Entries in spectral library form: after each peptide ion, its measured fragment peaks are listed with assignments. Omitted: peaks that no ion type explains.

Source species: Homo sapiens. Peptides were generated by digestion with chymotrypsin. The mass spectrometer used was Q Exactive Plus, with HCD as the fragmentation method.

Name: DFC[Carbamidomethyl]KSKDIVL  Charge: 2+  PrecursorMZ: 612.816
120.081		540 = imm F,
132.102		217 = y1+,
133.043		318 = imm C(cam),
213.160		70 = y2-H2O+,
231.170		289 = y2+,
235.107		1000 = a2+,
263.103		247 = b2+,
423.132		114 = b3+,
441.195		213 = b7++,
497.736		204 = b8++,
547.272		92 = b9++,
638.258		55 = b5+,
674.413		45 = y6+,
766.355		74 = b6+,
802.505		90 = y7+,
863.364		91 = b7-H2O+,
881.380		174 = b7+,
994.464		235 = b8+
P(correct): 99%

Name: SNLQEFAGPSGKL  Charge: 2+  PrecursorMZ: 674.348
101.071		40 = imm Q,
102.055		38 = imm E,
120.081		97 = imm F,
132.102		26 = y1+,
155.081		34 = GP internal,
174.087		58 = a2+,
184.071		18 = b2-H2O+,
185.055		93 = b2-NH3+,
186.123		116 = GK internal,
200.139		78 = NL-CO internal,
202.082		1000 = b2+,
228.133		28 = NL internal,
240.097		20 = QE-H2O internal,
242.113		32 = GPS internal,
242.149		145 = LQ internal,
258.108		81 = QE internal,
260.196		64 = y2+,
273.155		24 = SGK internal,
287.171		46 = a3+,
297.155		30 = b3-H2O+,
298.138		78 = b3-NH3+,
299.135		37 = GPSG internal,
313.149		22 = AGPS internal,
315.165		293 = b3+,
317.217		97 = y3+,
370.210		96 = PSGK internal,
371.189		46 = LQE internal,
404.249		26 = y4+,
405.177		20 = QEF internal,
426.193		77 = b4-NH3+,
443.225		37 = b4+,
501.302		209 = y5+,
508.261		52 = y10-H2O++,
540.312		27 = y6-H2O+,
554.253		22 = b5-H2O+,
555.240		72 = b5-NH3+,
558.324		464 = y6+,
572.264		70 = b5+,
573.809		26 = y11++,
611.348		18 = y7-H2O+,
629.361		285 = y7+,
665.838		23 = p-NH3++,
702.306		28 = b6-NH3+,
758.413		19 = y8-H2O+,
773.339		24 = b7-NH3+,
776.428		312 = y8+,
887.458		97 = y9-H2O+,
905.470		412 = y9+,
1015.518		67 = y10-H2O+,
1016.504		186 = y10-NH3+,
1033.529		231 = y10+,
1146.614		113 = y11+
P(correct): 99%

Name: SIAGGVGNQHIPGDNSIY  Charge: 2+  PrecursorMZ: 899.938
101.071		59 = imm Q,
110.072		111 = imm H,
136.076		113 = imm Y,
173.128		1000 = a2+,
182.081		153 = y1+,
201.123		692 = b2+,
270.109		87 = PGD internal,
272.160		173 = b3+,
285.156		86 = AGGV internal,
295.165		158 = y2+,
297.155		61 = NSI-H2O internal,
315.167		84 = NSI internal,
368.195		249 = b5-H2O+,
384.151		213 = PGDN internal,
386.204		85 = b5+,
467.263		88 = b6-H2O+,
471.183		186 = PGDNS internal,
584.267		86 = PGDNSI internal,
709.346		58 = b15++,
743.855		140 = b16-H2O++,
744.355		165 = b16-H2O++ M+1,
748.313		69 = y7-NH3+,
752.859		117 = b16++,
765.341		621 = y7+,
878.426		77 = y8+,
893.457		68 = a10+,
921.456		248 = b10+,
1006.541		80 = a11+,
1016.520		63 = b11-H2O+,
1034.539		522 = b11+,
1314.604		123 = y12+,
1487.700		61 = b16-NH3+
P(correct): 99%

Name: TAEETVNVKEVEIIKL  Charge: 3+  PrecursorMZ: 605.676
102.055		95 = imm E,
132.102		96 = y1+,
145.097		1000 = a2+,
155.082		53 = b2-H2O+,
173.092		603 = b2+,
187.144		61 = y3++,
242.186		117 = y2-H2O+,
243.169		45 = y2-NH3+,
260.197		387 = y2+,
302.134		65 = b3+,
342.130		60 = EET-H2O internal,
342.203		33 = VEI internal,
360.139		43 = EET internal,
373.282		70 = y3+,
471.246		34 = EVEI internal,
592.867		42 = y10++,
615.409		38 = y5+,
642.404		39 = y11++,
692.926		102 = y12++,
748.442		35 = y13-H2O++,
748.939		39 = y13-NH3++,
757.445		101 = y13++,
812.963		80 = y14-H2O++,
821.965		206 = y14++,
822.469		233 = y14++ M+1,
857.485		57 = y15++,
971.616		67 = y8+,
1184.735		45 = y10+
P(correct): 99%